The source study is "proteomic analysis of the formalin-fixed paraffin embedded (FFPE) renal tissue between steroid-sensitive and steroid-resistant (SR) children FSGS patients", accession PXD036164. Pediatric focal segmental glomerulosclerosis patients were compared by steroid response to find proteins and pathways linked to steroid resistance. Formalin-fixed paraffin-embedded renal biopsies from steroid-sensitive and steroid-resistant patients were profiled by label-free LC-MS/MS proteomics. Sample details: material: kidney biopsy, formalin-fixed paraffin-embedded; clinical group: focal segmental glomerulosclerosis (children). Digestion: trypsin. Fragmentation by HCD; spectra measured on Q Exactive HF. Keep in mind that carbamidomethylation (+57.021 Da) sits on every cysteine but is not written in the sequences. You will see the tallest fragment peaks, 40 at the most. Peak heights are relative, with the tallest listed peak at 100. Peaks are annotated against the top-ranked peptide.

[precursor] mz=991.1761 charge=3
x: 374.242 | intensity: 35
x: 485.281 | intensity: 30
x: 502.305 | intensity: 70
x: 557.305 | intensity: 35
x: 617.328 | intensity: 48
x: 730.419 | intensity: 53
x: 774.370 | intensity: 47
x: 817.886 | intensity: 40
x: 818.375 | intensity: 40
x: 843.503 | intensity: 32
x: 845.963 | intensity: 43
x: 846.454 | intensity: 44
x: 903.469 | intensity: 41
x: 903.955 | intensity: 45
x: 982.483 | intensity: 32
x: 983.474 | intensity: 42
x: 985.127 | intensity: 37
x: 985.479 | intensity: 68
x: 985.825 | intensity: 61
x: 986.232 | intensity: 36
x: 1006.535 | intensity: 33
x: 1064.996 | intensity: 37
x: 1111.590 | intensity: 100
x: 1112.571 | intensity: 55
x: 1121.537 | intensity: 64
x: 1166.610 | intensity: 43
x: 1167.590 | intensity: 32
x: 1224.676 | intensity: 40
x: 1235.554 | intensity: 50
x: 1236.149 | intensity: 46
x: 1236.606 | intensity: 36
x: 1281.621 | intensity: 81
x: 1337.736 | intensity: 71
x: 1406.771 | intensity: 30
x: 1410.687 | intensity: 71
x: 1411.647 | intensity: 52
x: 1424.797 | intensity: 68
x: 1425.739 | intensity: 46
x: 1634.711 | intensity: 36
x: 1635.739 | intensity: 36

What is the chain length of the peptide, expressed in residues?
Its length is 26 residues.

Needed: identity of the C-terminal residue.
Lysine, i.e. K.

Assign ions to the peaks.
374.242: y4, 502.305: y5 +Q, 617.328: y6 +D, 730.419: y7 +L, 843.503: y8 +I, 1166.610: y10 +CY, 1281.621: y11 +D, 1410.687: y12 +E, 774.370: y13++ +H, 817.886: y14++ +S, 557.305: b5, 1111.590: b10, 1224.676: b11 +L, 1337.736: b12 +L, 1424.797: b13 +S, 845.963: b15++ +HE, 903.469: b16++ +D, 983.474: b17++ +C, 1064.996: b18++ +Y, 1121.537: b19++ +I, 485.281: y5-NH3, 1406.771: b13-H2O, 1112.571: b19-H2O++, 985.479: precursor-NH3+++

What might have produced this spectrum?
EVATRPLTQDLLSHEDCYILDQGGLK (prob. 99%)

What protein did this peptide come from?
Villin-1 (VIL1, P09327), residues 269 to 294.

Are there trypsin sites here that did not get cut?
No missed cleavages.